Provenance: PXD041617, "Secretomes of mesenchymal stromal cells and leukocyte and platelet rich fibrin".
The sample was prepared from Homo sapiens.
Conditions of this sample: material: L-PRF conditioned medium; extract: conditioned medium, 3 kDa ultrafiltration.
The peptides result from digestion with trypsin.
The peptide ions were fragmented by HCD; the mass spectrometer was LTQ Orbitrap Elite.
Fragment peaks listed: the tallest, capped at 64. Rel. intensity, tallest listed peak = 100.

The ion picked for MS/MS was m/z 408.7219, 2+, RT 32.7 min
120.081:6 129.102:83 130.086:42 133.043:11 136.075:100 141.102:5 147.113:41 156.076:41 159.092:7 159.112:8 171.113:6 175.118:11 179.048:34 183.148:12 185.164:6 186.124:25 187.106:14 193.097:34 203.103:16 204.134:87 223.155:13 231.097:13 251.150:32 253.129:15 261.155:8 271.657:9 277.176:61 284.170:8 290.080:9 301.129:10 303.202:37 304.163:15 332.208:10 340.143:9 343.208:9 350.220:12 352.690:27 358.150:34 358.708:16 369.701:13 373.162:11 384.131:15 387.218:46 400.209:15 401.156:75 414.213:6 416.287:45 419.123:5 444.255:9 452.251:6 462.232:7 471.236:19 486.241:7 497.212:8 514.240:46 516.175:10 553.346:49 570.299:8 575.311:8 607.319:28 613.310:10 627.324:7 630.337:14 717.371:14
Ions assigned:
129.10  y1-H2O
130.09  y1-NH3
136.08  immonium Y
147.11  y1
186.12  y2-H2O
187.11  y2-NH3
204.13  y2
223.16  internal-HL-CO
251.15  internal-HL
277.18  y5++
301.13  internal-YH
303.20  y3
350.22  internal-HLV
358.71  y6++
373.16  a3
400.21  p-NH3++
401.16  b3
414.21  internal-YHL
416.29  y4
514.24  b4
553.35  y5
613.31  b5
Peptide candidates: {"[Carbamyl]-GYHLVGK": "highly likely"}
Formula: C37H57N11O10
Calculated monoisotopic mass: 815.4290 Da
Precursor error: +0.3 ppm
Cleavages seen: 6 of 6
From protein: C4b-binding protein beta chain (C4BPB, P20851)
Location: 52-58
Taxon: Homo sapiens